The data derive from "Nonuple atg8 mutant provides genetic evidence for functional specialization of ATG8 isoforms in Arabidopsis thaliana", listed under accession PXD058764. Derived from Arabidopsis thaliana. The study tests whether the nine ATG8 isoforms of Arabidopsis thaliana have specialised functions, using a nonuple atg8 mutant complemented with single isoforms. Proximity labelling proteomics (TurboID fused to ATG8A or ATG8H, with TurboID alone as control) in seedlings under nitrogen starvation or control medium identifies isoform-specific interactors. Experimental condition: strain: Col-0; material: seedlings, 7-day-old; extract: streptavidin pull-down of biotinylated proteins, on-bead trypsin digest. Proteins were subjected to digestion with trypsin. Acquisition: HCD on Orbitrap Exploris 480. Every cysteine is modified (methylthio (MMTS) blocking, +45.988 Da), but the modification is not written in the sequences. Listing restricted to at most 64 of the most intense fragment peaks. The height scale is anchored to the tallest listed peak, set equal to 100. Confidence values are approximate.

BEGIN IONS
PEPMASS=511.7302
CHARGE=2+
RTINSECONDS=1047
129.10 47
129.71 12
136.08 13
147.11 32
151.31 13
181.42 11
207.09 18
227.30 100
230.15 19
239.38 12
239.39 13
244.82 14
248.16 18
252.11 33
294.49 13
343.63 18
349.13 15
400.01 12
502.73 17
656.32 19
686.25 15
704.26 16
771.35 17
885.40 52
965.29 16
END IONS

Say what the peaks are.
147.11 y1, 248.16 y2, 656.32 y6, 771.35 y7, 885.40 y8, 252.11 b2, 704.26 b6, 129.10 y1-18, 230.15 y2-18, 349.13 b3-18, 686.25 b6-18, 343.63 b6-18^2, 502.73 parent-18^2, 136.08 imm. Y

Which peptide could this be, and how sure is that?
HNDSYSATK (secure)

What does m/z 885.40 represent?
Ion: y8. m/z: 885.40. Corresponds to the last 8 residues (NDSYSATK), charge 1+.

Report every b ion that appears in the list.
b2 and b6.

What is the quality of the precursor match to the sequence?
Since the calculated m/z is 511.7305, the error works out to -0.6 ppm.

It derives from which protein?
3beta-hydroxysteroid-dehydrogenase/decarboxylase isoform 1 (3BETAHSD/D1, Q9FX01), residues 157 to 165 (other genes whose proteins hold it: 7).